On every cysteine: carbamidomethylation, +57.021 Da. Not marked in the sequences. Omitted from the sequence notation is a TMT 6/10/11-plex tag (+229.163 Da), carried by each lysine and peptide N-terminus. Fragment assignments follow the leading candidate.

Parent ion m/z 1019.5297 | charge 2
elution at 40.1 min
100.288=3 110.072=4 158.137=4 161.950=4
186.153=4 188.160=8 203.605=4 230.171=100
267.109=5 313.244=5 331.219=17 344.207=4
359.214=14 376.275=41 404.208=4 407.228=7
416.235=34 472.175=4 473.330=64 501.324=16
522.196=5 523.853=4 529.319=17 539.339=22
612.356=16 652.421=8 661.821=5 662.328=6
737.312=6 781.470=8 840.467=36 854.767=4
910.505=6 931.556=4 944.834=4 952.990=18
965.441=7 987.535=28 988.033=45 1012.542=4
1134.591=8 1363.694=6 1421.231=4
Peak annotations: 376.275: y1 +K, 539.339: y2 +Y, 652.421: y3 +L, 781.470: y4 +E, 910.505: y5 +E, 1134.591: y7 +SH, 359.214: b1 +E, 416.235: b2 +G, 529.319: b3 +L, 612.356: b4-64, 840.467: b6-64, 331.219: a1, 501.324: a3, 987.535: precursor-64^2, 110.072: H immonium, 230.171: whole tag, 988.033: precursor-64^2 13C
Proposed peptide: EGLM(ox)LDSHEELYK
Match probability: 0.99
Modifications: oxidation on M4 | Chemical formula: C84[13C]8H146N18[15N]2O29S | Calculated monoisotopic mass: 2037.0494 Da | Precursor error: -2.3 ppm | Backbone bonds with an ion: 9 of 12 | Protein: Cytoplasmic dynein 1 heavy chain 1 (Dync1h1, Q9JHU4) | Protein positions: 3038-3050 | Order not shown by the fragments: M4-D6, S7-H8

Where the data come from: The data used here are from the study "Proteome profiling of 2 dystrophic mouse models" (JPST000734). Species sampled: Mus musculus. Sample conditions: strain: C57BL/6 background; material: tibialis anterior muscle; health: mixed: healthy and Duchenne muscular dystrophy models; time: 80 weeks of age; multiplexed genotypes: wild type, mdx, mdx52 (3 mice each); fraction: IEF fraction 38. Digest: trypsin. Measured on Q Exactive (HCD).